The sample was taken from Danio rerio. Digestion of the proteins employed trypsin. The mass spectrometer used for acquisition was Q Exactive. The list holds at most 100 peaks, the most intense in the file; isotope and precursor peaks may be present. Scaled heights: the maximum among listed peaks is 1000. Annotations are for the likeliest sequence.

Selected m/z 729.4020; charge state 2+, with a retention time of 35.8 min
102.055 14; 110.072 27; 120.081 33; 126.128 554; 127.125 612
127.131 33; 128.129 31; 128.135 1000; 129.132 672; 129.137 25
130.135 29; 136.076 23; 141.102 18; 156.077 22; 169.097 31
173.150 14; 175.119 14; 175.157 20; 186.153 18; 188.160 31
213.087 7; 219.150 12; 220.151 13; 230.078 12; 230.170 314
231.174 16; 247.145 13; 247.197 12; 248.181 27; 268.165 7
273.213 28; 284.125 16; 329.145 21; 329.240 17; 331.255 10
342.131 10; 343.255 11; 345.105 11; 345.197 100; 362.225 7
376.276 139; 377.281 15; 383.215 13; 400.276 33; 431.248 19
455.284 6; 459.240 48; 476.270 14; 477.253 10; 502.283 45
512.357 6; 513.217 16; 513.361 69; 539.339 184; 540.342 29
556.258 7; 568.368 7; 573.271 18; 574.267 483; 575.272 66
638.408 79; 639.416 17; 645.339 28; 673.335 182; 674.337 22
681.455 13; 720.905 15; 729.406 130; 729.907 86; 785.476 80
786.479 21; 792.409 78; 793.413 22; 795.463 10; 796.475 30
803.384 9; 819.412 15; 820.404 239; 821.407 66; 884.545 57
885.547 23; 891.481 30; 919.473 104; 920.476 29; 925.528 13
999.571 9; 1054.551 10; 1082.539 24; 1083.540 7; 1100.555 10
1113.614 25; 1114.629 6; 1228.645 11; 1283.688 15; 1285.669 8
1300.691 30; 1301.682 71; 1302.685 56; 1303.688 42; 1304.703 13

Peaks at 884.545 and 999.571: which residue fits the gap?
Difference 115.026, in line with aspartate (D) (residue mass 115.027).

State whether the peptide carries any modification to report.
Yes (a TMT 6/10/11-plex tag on the N-terminus and a TMT 6/10/11-plex tag on K8).

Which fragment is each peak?
376.28 → y1 +K[TMT6plex]
539.34 → y2 +Y
638.41 → y3 +V
785.48 → y4 +F
884.55 → y5 +V
999.57 → y6 +D
1113.61 → y7 +N
345.20 → b1 +[TMT6plex]-D
459.24 → b2 +N
574.27 → b3 +D
673.34 → b4 +V
820.40 → b5 +F
919.47 → b6 +V
1082.54 → b7 +Y
556.26 → b3-H2O
803.38 → b5-NH3
431.25 → a2
645.34 → a4
792.41 → a5
891.48 → a6
729.41 → prec++
219.15 → int. VF-CO
230.08 → int. ND
247.15 → int. VF
329.15 → int. NDV
120.08 → imm F
136.08 → imm Y
230.17 → tag ion
126.13 → reporter ion
127.13 → reporter ion
127.13 → reporter ion
128.13 → reporter ion
128.14 → reporter ion
129.13 → reporter ion
129.14 → reporter ion
130.14 → reporter ion
231.17 → tag ion isotope
377.28 → y1 isotope
540.34 → y2 isotope
575.27 → b3 isotope
639.42 → y3 isotope
674.34 → b4 isotope
729.91 → prec++ isotope
786.48 → y4 isotope
793.41 → a5 isotope
821.41 → b5 isotope
885.55 → y5 isotope
920.48 → b6 isotope
1083.54 → b7 isotope

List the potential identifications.
[TMT6plex]-DNDVFVYK[TMT6plex], firm

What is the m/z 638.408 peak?
m/z 638.408 is labelled y3, which refers to the last 3 residues (VYK), charge 1+.